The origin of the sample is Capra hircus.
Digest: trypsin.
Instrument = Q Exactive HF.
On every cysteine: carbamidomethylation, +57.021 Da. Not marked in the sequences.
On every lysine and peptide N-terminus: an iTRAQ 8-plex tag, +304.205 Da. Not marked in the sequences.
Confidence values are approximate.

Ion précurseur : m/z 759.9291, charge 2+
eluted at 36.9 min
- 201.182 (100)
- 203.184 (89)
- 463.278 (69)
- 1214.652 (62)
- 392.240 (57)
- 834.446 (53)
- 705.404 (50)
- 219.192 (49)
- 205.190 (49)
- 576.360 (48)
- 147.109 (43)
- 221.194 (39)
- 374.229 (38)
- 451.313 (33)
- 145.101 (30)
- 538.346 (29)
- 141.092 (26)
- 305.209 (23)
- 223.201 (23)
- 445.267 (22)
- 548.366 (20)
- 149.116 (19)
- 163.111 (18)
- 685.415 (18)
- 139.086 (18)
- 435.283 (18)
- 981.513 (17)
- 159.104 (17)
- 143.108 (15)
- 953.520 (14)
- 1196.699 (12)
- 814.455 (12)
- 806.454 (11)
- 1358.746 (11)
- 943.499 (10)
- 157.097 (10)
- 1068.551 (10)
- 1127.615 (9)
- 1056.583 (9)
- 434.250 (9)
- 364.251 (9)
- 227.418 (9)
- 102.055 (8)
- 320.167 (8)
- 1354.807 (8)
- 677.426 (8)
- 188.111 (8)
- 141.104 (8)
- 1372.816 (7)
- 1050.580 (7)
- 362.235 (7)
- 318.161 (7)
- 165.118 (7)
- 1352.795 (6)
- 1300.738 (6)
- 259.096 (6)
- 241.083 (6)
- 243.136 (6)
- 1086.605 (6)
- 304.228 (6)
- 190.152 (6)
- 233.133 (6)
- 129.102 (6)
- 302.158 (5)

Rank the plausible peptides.
SALEEFSK
Reliability: 0.99

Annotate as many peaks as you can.
102.055 immonium E
305.209 cleaved tag
364.251 a1
392.240 b1
435.283 a2
445.267 b2-H2O
451.313 y1
463.278 b2
538.346 y2
548.366 a3
576.360 b3
685.415 y3
705.404 b4
806.454 a5
814.455 y4
834.446 b5
943.499 y5
953.520 a6
981.513 b6
1056.583 y6
1068.551 b7
1127.615 y7

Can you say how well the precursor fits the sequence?
Using the theoretical m/z of 759.9348, one obtains an error of -7.5 ppm.

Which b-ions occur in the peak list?
b1, b2, b3, b4, b5, b6 and b7.